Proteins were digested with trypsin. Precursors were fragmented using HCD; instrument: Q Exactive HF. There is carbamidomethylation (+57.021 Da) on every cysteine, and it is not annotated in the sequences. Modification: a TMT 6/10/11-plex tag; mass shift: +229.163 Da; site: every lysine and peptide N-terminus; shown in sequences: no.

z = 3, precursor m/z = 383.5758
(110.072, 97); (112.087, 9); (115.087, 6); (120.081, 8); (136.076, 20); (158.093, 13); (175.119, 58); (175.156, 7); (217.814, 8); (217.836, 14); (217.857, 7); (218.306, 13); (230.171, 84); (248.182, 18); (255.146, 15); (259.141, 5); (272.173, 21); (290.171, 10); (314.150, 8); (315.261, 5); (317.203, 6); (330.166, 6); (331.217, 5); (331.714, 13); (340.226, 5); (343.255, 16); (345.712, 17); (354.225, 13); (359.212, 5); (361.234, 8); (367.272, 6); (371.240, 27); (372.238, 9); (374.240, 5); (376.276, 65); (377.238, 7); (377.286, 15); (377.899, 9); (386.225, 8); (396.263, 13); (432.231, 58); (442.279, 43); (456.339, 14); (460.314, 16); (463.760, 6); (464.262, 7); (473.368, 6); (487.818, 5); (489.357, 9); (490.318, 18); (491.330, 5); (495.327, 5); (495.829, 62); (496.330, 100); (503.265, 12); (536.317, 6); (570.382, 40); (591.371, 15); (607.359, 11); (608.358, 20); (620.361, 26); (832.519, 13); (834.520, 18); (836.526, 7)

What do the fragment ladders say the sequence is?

A precursor at m/z 383.5758 with charge 3+ means a neutral mass of 1147.706 Da.

Beginning at water plus a proton (19.018), read the y ions from the C-terminus:
y1 175.119: +156.101 = R
y2 272.173: +97.054 = P
y3 371.240: +99.067 = V
y4 442.279: +71.039 = A
From the last y ion to the intact peptide (MH+): 706.43 = a gap of unknown composition

b ions in order from the N-terminus, measured from a proton (1.007):
b1 343.255: +342.248 = L/I with the terminal +229.16
b2 456.339: +113.084 = L/I
b3 570.382: +114.043 = N

The complement of y 442.279 lies 137.06 from b 570.382: H

Match: LLNHAVPR, calculated mass 1147.703 Da. The steps do not tell L from I, so the letters chosen there are not shown by the ladders.

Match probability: 99%
Peak identities:
  175.119 y1
  272.173 y2
  371.240 y3
  442.279 y4
  290.171 y5 2+
  343.255 b1
  456.339 b2
  570.382 b3
  354.225 b4 2+
  158.093 y1-NH3
  255.146 y2-NH3
  345.712 b4-NH3 2+
  315.261 a1
  377.899 precursor-NH3 3+
  110.072 immonium H
  112.087 immonium R-NH3
  230.171 cleaved tag